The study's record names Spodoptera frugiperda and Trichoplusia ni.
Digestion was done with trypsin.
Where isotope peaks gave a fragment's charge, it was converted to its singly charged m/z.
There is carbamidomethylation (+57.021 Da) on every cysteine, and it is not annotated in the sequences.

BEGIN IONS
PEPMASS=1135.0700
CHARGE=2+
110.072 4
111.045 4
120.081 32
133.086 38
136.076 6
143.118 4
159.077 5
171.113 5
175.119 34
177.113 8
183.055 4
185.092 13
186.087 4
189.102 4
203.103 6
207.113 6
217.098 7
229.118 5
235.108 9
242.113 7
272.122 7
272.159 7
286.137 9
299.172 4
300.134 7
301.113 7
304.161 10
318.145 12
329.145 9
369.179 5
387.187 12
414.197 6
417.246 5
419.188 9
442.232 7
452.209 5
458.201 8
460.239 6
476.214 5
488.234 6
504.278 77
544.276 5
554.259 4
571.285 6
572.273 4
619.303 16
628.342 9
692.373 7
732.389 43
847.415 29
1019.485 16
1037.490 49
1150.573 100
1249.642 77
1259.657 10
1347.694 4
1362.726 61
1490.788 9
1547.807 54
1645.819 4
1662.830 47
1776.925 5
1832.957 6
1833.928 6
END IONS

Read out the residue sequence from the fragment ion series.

The precursor ion (m/z 1135.0700, charge 2+) has a neutral mass of 2268.125 Da.

y series, reading in from the C-terminus, initial value water plus a proton (19.018):
y1 175.119: +156.101 = R
y2 304.161: +129.042 = E
y3 417.246: +113.085 = L/I
y4 504.278: +87.032 = S
y5 619.303: +115.025 = D
y6 732.389: +113.086 = L/I
y7 847.415: +115.026 = D
y8 1037.490: +190.075 = W(+3.99)
y9 1150.573: +113.083 = L/I
y10 1249.642: +99.069 = V
y11 1362.726: +113.084 = L/I
y12 1490.788: +128.062 = Q
y13 1547.807: +57.019 = G
y14 1662.830: +115.023 = D
Interval from the last y ion to the full peptide (MH+): 606.30 = an open gap

These steps get as far as {606.30}DGQLVLW[+3.9949]DLDSLER, leaving the gaps open. L = Leu or Ile.

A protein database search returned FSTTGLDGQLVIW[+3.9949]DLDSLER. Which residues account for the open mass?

606.30 = FSTTGL (calculated 606.301)
Calculated mass 2268.127 Da; observed 2268.125 Da.

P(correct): 90%
Identified fragments:
m/z 1150.573: y9
m/z 504.278: y4
m/z 1249.642: y10
m/z 1362.726: y11
m/z 1547.807: y13
m/z 1037.490: y8
m/z 1662.830: y14
m/z 732.389: y6
m/z 175.119: y1
m/z 120.081: imm(F)
m/z 847.415: y7
m/z 1019.485: y8-H2O
m/z 619.303: y5
m/z 185.092: internal TT-H2O
m/z 318.145: b3-H2O
m/z 387.187: internal TGLD
m/z 304.161: y2
m/z 235.108: b2
m/z 1490.788: y12
m/z 286.137: internal GLD
m/z 301.113: internal DGQ
m/z 217.098: b2-H2O
m/z 272.159: internal TGL
m/z 207.113: a2
m/z 203.103: internal TT
m/z 414.197: internal LDGQ
m/z 417.246: y3
m/z 171.113: internal GL
m/z 476.214: b5-H2O
m/z 159.077: internal TG
m/z 229.118: internal LD
m/z 1645.819: y14-NH3
m/z 299.172: internal GQL
m/z 186.087: internal GQ
m/z 143.118: internal GL-CO